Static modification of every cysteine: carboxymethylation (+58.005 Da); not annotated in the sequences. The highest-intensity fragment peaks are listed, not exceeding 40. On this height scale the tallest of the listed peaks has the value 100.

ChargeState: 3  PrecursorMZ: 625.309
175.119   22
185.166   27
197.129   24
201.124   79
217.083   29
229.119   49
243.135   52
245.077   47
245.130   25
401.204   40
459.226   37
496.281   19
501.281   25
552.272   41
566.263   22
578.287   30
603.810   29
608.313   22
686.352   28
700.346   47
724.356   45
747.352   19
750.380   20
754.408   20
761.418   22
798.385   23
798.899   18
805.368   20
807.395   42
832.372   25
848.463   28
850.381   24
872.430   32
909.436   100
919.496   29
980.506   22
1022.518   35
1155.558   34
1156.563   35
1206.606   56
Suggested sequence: KSMAASGNLGHTPFVDEL
ID confidence: 0.90
PTMs: none
Chemical formula: C81H128N22O27S
Explained intensity: 26%
Bonds covered: 6 of 17
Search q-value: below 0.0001
Measured neutral mass: 1872.905 Da
Order taken from the database: K1-A5, S6-N8, L9-G10, H11-T12, P13-F14, V15-D16, E17-L18
Identified fragments:
243.135  y(2)-H2O
245.130  b(5)^2
459.226  b(10)^2
578.287  b(12)^2
700.346  b(14)^2
747.352  b(8)
798.385  b(16)-H2O^2
807.395  b(16)^2
1155.558  b(12)
1156.563  b(12) iso1

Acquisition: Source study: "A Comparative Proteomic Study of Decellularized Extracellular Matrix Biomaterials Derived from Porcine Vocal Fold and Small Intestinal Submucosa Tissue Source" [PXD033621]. The sample comes from Sus scrofa. The sample: material: vocal fold; treatment: decellularized. Enzyme: trypsin. Instrument = Orbitrap Fusion.